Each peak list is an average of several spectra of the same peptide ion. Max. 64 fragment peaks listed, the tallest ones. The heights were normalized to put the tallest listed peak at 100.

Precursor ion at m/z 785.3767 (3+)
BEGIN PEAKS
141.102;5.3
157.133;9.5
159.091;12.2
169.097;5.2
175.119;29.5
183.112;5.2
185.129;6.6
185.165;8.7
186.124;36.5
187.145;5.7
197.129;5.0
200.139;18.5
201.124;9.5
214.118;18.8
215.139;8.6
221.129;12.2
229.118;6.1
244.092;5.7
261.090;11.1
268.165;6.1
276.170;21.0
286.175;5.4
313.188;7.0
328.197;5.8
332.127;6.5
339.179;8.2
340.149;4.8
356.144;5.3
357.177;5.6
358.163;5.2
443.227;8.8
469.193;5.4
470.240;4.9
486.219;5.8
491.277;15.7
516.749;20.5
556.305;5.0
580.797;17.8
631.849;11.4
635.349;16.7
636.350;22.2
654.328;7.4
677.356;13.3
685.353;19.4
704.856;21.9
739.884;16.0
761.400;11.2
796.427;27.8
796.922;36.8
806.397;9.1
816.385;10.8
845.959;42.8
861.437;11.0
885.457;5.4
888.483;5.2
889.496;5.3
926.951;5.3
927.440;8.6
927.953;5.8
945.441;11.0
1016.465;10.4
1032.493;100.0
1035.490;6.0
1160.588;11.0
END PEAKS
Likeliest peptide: QDLEM[+15.9949]EALTFKPEEWGMKR, 99%
Modified residues: oxidation on M5
Bond coverage: 14 of 18
Identified fragments:
m/z 175.12: y_1+
m/z 491.28: y_4+
m/z 677.36: y_5+
m/z 339.18: y_5++
m/z 806.40: y_6+
m/z 1032.49: y_8+
m/z 516.75: y_8++
m/z 1160.59: y_9+
m/z 580.80: y_9++
m/z 654.33: y_10++
m/z 704.86: y_11++
m/z 761.40: y_12++
m/z 796.92: y_13++
m/z 861.44: y_14++
m/z 244.09: b_2+
m/z 357.18: b_3+
m/z 486.22: b_4+
m/z 340.15: b_3-NH3+
m/z 469.19: b_4-NH3+
m/z 157.13: internal AL-CO
m/z 185.13: internal AL
m/z 187.15: internal LT-CO
m/z 197.13: internal LT-H2O
m/z 201.12: internal DL-CO
m/z 215.14: internal LT
m/z 229.12: internal DL
m/z 268.17: internal ALT-H2O
m/z 276.17: internal FK
m/z 286.18: internal ALT
m/z 356.14: internal PEE
m/z 358.16: internal DLE
m/z 159.09: Imm-W

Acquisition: Sample source (organism): Escherichia coli. Fragmentation | HCD.